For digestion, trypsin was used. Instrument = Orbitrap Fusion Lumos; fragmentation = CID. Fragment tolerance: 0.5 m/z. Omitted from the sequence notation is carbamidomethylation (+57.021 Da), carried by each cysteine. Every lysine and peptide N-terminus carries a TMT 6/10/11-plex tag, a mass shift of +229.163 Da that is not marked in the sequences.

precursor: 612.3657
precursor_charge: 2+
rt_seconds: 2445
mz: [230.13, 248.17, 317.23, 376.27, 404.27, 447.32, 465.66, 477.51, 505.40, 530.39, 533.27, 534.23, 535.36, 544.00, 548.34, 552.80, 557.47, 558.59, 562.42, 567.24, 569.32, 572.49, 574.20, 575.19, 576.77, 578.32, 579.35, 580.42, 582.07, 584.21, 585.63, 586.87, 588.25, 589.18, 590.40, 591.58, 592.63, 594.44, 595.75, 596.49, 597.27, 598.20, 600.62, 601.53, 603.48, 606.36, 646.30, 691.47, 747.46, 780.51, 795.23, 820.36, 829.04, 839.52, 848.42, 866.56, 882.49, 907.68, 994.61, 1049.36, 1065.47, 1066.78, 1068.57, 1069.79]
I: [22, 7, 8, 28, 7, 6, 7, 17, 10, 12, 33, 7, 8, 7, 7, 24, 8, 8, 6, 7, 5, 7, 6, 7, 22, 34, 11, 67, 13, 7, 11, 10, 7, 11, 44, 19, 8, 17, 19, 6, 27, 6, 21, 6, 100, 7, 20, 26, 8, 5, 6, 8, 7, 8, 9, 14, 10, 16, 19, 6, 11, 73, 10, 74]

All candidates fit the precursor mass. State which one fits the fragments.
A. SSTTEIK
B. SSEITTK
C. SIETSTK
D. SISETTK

It's B: SSEITTK. Per candidate, the matched b and y ions number 8 for A, 12 for B, 6 for C and 8 for D.

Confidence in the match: 0.99
Fragment annotation:
| m/z | ion |
|---|---|
| 317.23 | b_1 |
| 376.27 | y_1 or a_2 |
| 404.27 | b_2 |
| 477.51 | y_2 |
| 505.40 | a_3 |
| 533.27 | b_3 |
| 534.23 | b_3 iso1 |
| 578.32 | y_3 |
| 579.35 | y_3 iso1 |
| 603.48 | prec-18^2 |
| 646.30 | b_4 |
| 691.47 | y_4 |
| 747.46 | b_5 |
| 848.42 | b_6 |
| 907.68 | y_6 |